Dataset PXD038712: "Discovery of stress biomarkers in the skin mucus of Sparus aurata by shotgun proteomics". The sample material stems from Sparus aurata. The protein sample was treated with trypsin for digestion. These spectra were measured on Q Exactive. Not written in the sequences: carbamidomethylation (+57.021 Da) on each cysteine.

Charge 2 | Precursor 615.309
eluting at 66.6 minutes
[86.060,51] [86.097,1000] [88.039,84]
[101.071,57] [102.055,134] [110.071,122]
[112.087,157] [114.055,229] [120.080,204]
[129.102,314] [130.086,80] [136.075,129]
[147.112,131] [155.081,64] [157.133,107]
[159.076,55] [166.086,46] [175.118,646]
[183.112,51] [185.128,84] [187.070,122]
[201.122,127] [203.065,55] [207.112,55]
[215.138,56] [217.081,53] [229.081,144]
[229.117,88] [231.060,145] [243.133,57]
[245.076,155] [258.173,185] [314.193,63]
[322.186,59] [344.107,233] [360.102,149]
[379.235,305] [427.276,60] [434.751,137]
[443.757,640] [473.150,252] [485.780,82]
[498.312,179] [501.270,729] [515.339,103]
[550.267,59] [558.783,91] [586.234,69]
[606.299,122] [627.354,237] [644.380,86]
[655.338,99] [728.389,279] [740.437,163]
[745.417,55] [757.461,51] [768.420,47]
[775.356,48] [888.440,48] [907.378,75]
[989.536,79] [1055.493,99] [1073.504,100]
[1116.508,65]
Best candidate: (+42.01)-ADDELEAIRR
Conf.: 99%
Chemical formula: C50H84N16O20; Cleavages seen: 7 of 9; Taxon: Sparus aurata; Measured neutral mass: 1228.603 Da
Annotation:
| m/z | ion |
|---|---|
| 86.060 | a1 |
| 86.097 | imm. L/I |
| 88.039 | imm. D |
| 102.055 | imm. E |
| 112.087 | imm. R-NH3 |
| 114.055 | b1 |
| 157.133 | internal AI-CO |
| 175.118 | y1 |
| 185.128 | internal AI |
| 203.065 | internal DD-CO |
| 215.138 | internal EL-CO |
| 217.081 | internal DE-CO |
| 229.081 | b2 |
| 231.060 | internal DD |
| 243.133 | internal EL |
| 245.076 | internal DE |
| 314.193 | y2-NH3 |
| 344.107 | b3 |
| 360.102 | internal DDE |
| 379.235 | y6 2+ |
| 427.276 | y3-NH3 |
| 434.751 | y7-H2O 2+ |
| 443.757 | y7 2+ |
| 473.150 | b4 |
| 498.312 | y4-NH3 |
| 501.270 | y8 2+ |
| 515.339 | y4 |
| 550.267 | y9-NH3 2+ |
| 558.783 | y9 2+ |
| 586.234 | b5 |
| 606.299 | precursor-H2O 2+ |
| 627.354 | y5-NH3 |
| 644.380 | y5 |
| 740.437 | y6-NH3 |
| 757.461 | y6 |
| 1055.493 | b9 |